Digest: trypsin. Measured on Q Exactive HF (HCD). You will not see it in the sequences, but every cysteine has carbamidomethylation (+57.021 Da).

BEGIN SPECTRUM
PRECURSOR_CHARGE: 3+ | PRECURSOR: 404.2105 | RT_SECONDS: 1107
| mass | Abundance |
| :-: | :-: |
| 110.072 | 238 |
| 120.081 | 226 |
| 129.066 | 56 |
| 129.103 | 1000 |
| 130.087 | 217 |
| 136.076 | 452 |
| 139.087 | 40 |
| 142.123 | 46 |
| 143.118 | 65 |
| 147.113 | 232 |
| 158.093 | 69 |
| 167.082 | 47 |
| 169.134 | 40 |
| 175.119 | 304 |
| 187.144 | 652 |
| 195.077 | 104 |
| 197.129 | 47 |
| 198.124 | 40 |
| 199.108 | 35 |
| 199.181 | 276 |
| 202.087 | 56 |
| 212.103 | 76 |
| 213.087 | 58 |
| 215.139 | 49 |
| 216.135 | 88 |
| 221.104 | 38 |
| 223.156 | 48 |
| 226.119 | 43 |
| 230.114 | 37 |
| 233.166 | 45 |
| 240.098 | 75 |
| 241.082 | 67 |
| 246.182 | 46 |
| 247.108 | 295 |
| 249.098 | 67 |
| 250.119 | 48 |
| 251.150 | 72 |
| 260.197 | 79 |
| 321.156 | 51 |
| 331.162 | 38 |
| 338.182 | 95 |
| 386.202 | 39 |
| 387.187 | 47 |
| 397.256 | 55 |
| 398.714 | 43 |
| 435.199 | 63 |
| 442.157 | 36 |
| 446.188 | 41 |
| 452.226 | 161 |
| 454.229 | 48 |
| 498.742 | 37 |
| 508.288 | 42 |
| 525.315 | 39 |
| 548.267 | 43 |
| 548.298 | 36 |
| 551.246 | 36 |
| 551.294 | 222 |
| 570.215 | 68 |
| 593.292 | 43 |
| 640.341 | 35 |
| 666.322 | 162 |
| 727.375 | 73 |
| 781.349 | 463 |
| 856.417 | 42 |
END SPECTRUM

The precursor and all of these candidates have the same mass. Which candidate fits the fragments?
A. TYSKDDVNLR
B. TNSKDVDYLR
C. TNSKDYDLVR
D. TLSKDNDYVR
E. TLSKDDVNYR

Result: E, TLSKDDVNYR. Matched b and y ions: 1 for A, 1 for B, 1 for C, 5 for D and 8 for E.

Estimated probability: 0.90
Annotation:
imm(Y): 136.076
y1-NH3: 158.093
y1: 175.119
a2: 187.144
b2-H2O: 197.129
b2: 215.139
y2-NH3: 321.156
SKD internal: 331.162
y2: 338.182
y3-NH3: 435.199
SKDD internal: 446.188
y3: 452.226
y8++: 498.742
y4: 551.294
y5: 666.322
y6: 781.349